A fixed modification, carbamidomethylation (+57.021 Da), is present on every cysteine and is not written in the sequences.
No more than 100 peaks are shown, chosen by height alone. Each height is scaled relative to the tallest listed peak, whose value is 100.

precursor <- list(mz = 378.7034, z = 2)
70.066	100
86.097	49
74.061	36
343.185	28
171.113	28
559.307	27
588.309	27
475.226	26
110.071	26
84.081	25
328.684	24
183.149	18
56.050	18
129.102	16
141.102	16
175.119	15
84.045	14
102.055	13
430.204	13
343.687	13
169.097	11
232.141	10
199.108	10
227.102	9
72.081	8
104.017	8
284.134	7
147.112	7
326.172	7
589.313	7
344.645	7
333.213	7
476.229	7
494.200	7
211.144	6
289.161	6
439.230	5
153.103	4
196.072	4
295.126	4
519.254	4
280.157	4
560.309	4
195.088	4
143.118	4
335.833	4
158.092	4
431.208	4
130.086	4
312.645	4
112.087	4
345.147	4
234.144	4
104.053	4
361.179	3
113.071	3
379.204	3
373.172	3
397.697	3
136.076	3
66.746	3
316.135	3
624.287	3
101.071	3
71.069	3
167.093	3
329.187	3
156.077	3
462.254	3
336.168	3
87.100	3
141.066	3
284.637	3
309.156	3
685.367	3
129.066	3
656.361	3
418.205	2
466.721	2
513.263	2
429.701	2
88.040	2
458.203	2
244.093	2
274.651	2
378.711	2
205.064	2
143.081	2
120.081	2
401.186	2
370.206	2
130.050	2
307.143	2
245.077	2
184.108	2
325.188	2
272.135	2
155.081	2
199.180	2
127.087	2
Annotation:
* 175.12 = y1
* 232.14 = y2
* 361.18 = y3
* 475.23 = y4
* 588.31 = y5
* 685.37 = y6
* 343.19 = y6^2+
* 169.10 = b2
* 158.09 = y1-17
* 458.20 = y4-17
* 141.10 = a2
* 325.19 = int PLN
* 70.07 = imm. P
* 84.05 = imm. E-18
* 86.10 = imm. L/I
* 102.06 = imm. E
* 112.09 = imm. R-17
* 71.07 = imm. P isotope
* 87.10 = imm. L/I isotope
* 343.69 = y6^2+ isotope
* 476.23 = y4 isotope
* 589.31 = y5 isotope
Rank 1: APLNEGR, confident
Formula: C31H53N11O11
Calculated monoisotopic mass: 755.3926 Da
Error: -0.5 ppm
Matched intensity: 42%
Bond coverage: 6 of 6
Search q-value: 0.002
Source protein: Protein KHNYN (Khnyn, Q80U38)
Measured neutral mass: 755.392 Da
Stretches of unproven order: none

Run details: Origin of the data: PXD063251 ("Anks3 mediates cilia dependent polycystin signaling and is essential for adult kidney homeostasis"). Species sampled: Mus musculus. Experimental condition: strain: Pkd1 flox/flox; Pax8rtTA; TetOCre; material: primary kidney cell culture; extract: anti-Anks3 immunoprecipitate, 75 kDa gel band. Proteolysis: trypsin. Spectra from Q Exactive Plus.